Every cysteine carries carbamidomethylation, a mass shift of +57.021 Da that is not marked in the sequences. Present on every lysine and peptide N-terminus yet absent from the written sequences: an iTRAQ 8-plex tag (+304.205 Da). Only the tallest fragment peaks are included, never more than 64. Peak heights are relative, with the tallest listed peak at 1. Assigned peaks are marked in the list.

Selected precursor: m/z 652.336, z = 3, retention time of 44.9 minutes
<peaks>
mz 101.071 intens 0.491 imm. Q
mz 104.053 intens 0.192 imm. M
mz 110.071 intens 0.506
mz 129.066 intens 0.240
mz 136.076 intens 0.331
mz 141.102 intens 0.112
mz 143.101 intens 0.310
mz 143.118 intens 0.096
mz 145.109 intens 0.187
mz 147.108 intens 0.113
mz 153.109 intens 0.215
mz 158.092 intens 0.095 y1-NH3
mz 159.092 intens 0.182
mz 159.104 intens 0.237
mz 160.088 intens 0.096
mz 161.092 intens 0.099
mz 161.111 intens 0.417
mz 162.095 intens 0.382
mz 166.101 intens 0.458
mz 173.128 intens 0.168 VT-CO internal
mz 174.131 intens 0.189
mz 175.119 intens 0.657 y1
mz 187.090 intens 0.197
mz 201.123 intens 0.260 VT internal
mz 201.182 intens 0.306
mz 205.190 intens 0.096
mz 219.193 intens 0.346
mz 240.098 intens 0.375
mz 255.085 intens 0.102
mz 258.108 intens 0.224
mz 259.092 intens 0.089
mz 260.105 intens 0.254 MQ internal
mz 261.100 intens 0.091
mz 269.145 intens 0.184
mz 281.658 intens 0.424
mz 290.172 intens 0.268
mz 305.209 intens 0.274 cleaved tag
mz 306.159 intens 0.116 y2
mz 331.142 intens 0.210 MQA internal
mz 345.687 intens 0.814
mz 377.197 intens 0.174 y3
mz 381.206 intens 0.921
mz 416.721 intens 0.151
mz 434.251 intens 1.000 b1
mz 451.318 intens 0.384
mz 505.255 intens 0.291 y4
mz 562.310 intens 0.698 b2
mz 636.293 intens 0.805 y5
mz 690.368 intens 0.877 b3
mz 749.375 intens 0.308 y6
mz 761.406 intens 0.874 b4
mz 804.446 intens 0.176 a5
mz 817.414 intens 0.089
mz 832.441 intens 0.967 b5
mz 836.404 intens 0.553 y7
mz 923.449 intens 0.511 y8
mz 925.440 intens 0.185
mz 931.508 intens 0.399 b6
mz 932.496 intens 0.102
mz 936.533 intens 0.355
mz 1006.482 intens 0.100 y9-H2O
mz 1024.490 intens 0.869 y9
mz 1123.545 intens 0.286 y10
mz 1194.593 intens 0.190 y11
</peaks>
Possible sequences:
1) EQQAAVTSSIMQAMR (confidence 0.99)
Modified residues: only the fixed ones; Elemental formula: C73[13C]7H139N24[15N]O27S2; Theoretical neutral mass: 1953.9919 Da; Matched intensity: 54%; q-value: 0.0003; Observed mass: 1953.986 Da; Stretches of unproven order: none

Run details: Proteolysis was carried out with trypsin. Data acquired on Q Exactive.